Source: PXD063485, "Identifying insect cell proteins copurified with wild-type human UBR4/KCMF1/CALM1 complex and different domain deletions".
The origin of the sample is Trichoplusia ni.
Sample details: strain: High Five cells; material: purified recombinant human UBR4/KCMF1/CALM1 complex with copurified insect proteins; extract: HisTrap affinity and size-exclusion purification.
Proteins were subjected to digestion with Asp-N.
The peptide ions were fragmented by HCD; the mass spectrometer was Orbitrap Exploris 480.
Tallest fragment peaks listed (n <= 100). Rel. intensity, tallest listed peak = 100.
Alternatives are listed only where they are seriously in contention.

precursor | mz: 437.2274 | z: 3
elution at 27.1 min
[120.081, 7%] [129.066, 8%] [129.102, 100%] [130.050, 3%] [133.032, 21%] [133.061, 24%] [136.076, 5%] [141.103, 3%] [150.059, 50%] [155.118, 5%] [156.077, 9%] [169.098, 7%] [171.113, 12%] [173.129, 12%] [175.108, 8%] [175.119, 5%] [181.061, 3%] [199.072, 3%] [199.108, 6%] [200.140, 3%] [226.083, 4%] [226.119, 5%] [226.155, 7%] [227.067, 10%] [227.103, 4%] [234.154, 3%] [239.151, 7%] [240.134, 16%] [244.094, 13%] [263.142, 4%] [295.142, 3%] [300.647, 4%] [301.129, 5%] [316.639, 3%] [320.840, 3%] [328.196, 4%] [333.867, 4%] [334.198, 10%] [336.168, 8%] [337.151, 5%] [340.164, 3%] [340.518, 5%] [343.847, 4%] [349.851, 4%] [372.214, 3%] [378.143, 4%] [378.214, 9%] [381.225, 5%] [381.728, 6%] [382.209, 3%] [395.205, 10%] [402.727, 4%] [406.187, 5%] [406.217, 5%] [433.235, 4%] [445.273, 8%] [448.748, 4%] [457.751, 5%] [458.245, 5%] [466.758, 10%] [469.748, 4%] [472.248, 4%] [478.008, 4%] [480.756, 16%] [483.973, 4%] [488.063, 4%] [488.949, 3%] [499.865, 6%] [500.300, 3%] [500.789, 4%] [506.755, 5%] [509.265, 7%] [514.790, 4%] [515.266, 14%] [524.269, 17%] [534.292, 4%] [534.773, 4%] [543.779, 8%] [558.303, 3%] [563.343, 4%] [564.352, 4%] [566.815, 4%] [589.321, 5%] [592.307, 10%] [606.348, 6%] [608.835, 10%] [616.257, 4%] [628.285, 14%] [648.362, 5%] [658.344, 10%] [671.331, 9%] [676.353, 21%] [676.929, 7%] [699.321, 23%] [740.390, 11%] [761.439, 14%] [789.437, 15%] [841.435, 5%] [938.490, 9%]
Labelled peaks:
y1+ +M 150.059
y2+ +I 263.142
y6+ 740.390
y7+ +T 841.435
y8+ +P 938.490
y8++ 469.748
b2+ +DQ 244.094
b8++ 480.756
b9++ +S 524.269
b2-H2O+ 226.083
b2-NH3+ 227.067
b4-H2O++ 226.119
b9-H2O++ 515.266
PTPRH internal 589.321
PTPRHS internal 676.353
Putative IDs:
1. DQKPTPRHSIM 99%
Mods: none; Intensity explained: 23%; Protein: Longitudinals lacking protein, isoforms F/I/K/T-like isoform X4 (LOC113498135, A0A7E5VZX1); Protein's organism: Trichoplusia ni; Measured neutral mass: 1308.660 Da